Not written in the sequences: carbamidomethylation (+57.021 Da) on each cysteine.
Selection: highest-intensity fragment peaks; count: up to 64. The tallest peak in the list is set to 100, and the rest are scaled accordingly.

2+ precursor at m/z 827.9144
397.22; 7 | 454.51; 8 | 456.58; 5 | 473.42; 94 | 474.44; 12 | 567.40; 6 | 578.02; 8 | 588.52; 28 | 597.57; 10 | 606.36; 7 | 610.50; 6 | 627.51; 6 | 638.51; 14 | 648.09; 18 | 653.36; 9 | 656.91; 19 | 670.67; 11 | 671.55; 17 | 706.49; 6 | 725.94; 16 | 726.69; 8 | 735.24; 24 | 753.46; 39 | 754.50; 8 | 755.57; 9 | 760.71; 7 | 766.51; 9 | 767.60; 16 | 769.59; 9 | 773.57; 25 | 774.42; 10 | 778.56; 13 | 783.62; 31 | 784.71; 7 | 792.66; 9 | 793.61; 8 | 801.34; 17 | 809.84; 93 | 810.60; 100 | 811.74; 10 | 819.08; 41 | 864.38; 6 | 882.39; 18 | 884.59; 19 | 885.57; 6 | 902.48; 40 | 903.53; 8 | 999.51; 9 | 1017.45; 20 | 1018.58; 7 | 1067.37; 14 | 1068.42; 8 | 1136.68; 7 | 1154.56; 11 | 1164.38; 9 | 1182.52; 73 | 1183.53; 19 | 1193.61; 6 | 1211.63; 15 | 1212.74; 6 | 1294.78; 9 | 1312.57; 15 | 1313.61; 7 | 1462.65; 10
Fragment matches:
473.42	y4
588.52	y5
773.57	y7
902.48	y8
1017.45	y9
1154.56	y10
578.02	y10++
1211.63	y11
606.36	y11++
1312.57	y12
656.91	y12++
706.49	y13++
778.56	y15++
638.51	b7
753.46	b8
882.39	b9
1067.37	b11
1182.52	b12
755.57	y7-H2O
999.51	y9-H2O
1136.68	y10-H2O
1193.61	y11-H2O
769.59	y15-H2O++
864.38	b9-H2O
1462.65	b15-H2O
610.50	a7
735.24	b8-H2O or y14++
819.08	precursor-H2O++
474.44	y4 M+1
754.50	b8 M+1
774.42	y7 M+1
903.53	y8 M+1
1018.58	y9 M+1
1068.42	b11 M+1
1183.53	b12 M+1
1212.74	y11 M+1
1313.61	y12 M+1
ID: VSGVTGHDEGQN(+0.98)GKLR
ID confidence: 0.99
Calculated mass: 1653.8071 Da | Error: +4.3 ppm | Matched intensity: 59% | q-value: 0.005 | Protein: Pyrophosphate--fructose 6-phosphate 1-phosphotransferase (pfp, A0A8I2H277) | Organism: Rhizobium leguminosarum | Observed mass: 1653.814 Da

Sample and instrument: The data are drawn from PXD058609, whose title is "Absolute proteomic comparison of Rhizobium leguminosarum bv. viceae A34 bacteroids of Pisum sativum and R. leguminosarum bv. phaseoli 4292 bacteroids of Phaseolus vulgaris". Recorded for this sample: material: root nodule bacteroids. The enzyme used for digestion was trypsin. Peptides were fragmented with CID and the spectra were recorded on LTQ Orbitrap. Fragment m/z values are accurate only to about 0.5.